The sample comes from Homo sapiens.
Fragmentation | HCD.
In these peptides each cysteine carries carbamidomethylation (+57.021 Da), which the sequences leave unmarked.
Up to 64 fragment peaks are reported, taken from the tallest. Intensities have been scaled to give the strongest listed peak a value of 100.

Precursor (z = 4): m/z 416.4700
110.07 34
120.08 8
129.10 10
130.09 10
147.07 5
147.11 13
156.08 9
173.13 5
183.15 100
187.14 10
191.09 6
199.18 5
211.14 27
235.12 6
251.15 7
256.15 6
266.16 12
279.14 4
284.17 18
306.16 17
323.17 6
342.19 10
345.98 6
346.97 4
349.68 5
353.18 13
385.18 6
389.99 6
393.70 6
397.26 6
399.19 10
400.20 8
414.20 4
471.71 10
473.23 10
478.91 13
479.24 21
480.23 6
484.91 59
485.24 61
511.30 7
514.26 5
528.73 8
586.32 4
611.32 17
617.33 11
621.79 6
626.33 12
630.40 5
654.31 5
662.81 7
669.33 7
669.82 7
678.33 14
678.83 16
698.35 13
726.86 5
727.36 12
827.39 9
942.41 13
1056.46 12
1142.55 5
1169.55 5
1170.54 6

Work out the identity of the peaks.
imm H: 110.07
y1-H2O: 129.10
y1-NH3: 130.09
y1: 147.11
a2: 183.15
b2: 211.14
int IH: 251.15
y4 2+: 256.15
y2-H2O: 266.16
y2: 284.17
y3: 397.26
y12 3+: 484.91
y12 3+ isotope: 485.24
y4: 511.30
int LRED: 514.26
int PLRED: 611.32
y10 2+: 621.79
y5: 626.33
y11-H2O 2+: 669.33
y11-NH3 2+: 669.82
y11 2+: 678.33
y11 2+ isotope: 678.83
int PLREDS: 698.35
y12 2+: 726.86

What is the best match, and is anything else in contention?
PLPLREDSEDNIHK
Reliability: probable, 90%

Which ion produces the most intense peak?
m/z 183.15 is labelled a2, which refers to the first 2 residues (PL), charge 1+, minus CO.

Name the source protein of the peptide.
Nuclear protein MDM1 (MDM1, Q8TC05), residues 594 to 607.